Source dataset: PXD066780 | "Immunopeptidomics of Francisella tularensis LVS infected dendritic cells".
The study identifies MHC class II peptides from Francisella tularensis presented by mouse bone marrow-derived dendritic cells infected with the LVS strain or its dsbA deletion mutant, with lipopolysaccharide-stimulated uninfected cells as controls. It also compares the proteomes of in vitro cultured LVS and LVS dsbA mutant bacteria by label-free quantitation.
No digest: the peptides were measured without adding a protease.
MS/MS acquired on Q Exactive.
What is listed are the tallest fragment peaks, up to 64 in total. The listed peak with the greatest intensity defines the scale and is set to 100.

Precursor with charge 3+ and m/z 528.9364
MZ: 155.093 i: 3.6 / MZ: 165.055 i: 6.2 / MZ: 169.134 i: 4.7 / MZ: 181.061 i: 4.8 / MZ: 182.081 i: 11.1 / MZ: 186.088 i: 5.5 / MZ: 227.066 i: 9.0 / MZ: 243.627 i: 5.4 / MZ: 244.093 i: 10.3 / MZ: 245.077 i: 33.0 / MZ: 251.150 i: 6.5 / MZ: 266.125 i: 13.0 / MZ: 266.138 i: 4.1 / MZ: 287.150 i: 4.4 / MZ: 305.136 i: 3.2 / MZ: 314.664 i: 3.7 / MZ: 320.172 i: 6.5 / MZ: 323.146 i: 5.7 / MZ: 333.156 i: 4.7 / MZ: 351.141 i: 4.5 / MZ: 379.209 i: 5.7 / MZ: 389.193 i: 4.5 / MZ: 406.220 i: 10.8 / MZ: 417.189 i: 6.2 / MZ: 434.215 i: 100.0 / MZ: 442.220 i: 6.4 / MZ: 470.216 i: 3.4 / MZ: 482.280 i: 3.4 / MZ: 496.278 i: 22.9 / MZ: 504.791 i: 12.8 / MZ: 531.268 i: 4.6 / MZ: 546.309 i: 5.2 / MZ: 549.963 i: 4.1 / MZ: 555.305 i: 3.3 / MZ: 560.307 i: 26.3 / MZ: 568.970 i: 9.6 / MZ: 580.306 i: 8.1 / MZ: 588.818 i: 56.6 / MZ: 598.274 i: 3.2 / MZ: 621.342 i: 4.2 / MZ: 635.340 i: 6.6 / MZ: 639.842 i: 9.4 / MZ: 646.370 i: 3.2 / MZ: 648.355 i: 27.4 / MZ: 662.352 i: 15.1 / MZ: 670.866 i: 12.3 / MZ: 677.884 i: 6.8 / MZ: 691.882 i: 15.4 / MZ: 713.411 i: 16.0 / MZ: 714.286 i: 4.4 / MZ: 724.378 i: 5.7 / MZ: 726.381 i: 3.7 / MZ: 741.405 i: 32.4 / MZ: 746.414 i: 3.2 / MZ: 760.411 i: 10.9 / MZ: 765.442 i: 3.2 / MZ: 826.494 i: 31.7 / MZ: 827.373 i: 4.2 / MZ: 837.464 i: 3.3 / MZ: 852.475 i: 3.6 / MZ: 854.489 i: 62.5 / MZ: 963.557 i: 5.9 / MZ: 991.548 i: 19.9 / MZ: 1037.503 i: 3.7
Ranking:
* RYNPPIIHQGFQD 99%
Modifications: none
Backbone bonds with an ion: 11 of 12
Residues whose order the peaks leave open: R1-Y2
Marked peaks:
MZ: 155.093 i: 3.6 label: unknown / MZ: 165.055 i: 6.2 label: unknown / MZ: 169.134 i: 4.7 label: unknown / MZ: 181.061 i: 4.8 label: unknown / MZ: 182.081 i: 11.1 label: unknown / MZ: 186.088 i: 5.5 label: int. QG / MZ: 227.066 i: 9.0 label: unknown / MZ: 243.627 i: 5.4 label: unknown / MZ: 244.093 i: 10.3 label: y2-18 / MZ: 245.077 i: 33.0 label: y2-17 / MZ: 251.150 i: 6.5 label: int. IH / MZ: 266.125 i: 13.0 label: int. HQ / MZ: 266.138 i: 4.1 label: b4^2 / MZ: 287.150 i: 4.4 label: unknown / MZ: 305.136 i: 3.2 label: unknown / MZ: 314.664 i: 3.7 label: b5^2 / MZ: 320.172 i: 6.5 label: b2 / MZ: 323.146 i: 5.7 label: int. HQG / MZ: 333.156 i: 4.7 label: int. QGF / MZ: 351.141 i: 4.5 label: unknown / MZ: 379.209 i: 5.7 label: int. IHQ / MZ: 389.193 i: 4.5 label: unknown / MZ: 406.220 i: 10.8 label: a3 / MZ: 417.189 i: 6.2 label: b3-17 / MZ: 434.215 i: 100.0 label: b3 / MZ: 442.220 i: 6.4 label: unknown / MZ: 470.216 i: 3.4 label: int. HQGF / MZ: 482.280 i: 3.4 label: unknown / MZ: 496.278 i: 22.9 label: b8^2 / MZ: 504.791 i: 12.8 label: unknown / MZ: 531.268 i: 4.6 label: b4 / MZ: 546.309 i: 5.2 label: unknown / MZ: 549.963 i: 4.1 label: unknown / MZ: 555.305 i: 3.3 label: unknown / MZ: 560.307 i: 26.3 label: b9^2 / MZ: 568.970 i: 9.6 label: unknown / MZ: 580.306 i: 8.1 label: b10-17^2 / MZ: 588.818 i: 56.6 label: b10^2 / MZ: 598.274 i: 3.2 label: unknown / MZ: 621.342 i: 4.2 label: unknown / MZ: 635.340 i: 6.6 label: unknown / MZ: 639.842 i: 9.4 label: unknown / MZ: 646.370 i: 3.2 label: int. PIIHQG / MZ: 648.355 i: 27.4 label: unknown / MZ: 662.352 i: 15.1 label: b11^2 / MZ: 670.866 i: 12.3 label: unknown / MZ: 677.884 i: 6.8 label: unknown / MZ: 691.882 i: 15.4 label: unknown / MZ: 713.411 i: 16.0 label: a6 / MZ: 714.286 i: 4.4 label: y6-17 / MZ: 724.378 i: 5.7 label: b6-17 / MZ: 726.381 i: 3.7 label: b12^2 / MZ: 741.405 i: 32.4 label: b6 / MZ: 746.414 i: 3.2 label: unknown / MZ: 760.411 i: 10.9 label: unknown / MZ: 765.442 i: 3.2 label: unknown / MZ: 826.494 i: 31.7 label: a7 / MZ: 827.373 i: 4.2 label: y7-17 / MZ: 837.464 i: 3.3 label: b7-17 / MZ: 852.475 i: 3.6 label: unknown / MZ: 854.489 i: 62.5 label: b7 / MZ: 963.557 i: 5.9 label: a8 / MZ: 991.548 i: 19.9 label: b8 / MZ: 1037.503 i: 3.7 label: y9-17